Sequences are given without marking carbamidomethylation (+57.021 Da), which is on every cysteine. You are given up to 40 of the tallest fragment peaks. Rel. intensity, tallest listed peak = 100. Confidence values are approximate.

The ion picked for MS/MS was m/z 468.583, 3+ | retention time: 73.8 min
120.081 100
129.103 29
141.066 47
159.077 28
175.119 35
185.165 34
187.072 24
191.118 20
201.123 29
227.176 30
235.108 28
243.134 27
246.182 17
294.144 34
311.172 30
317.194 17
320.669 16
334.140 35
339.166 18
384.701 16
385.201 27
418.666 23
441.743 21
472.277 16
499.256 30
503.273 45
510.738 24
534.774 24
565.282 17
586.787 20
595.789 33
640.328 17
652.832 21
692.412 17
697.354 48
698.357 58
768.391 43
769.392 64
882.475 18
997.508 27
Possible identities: not identified

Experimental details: Sample origin: Moorella thermoacetica ATCC 39073. Sample conditions: strain: ATCC 39073. Peptides were produced with trypsin as the protease. Instrument = Orbitrap Fusion Lumos; fragmentation = HCD.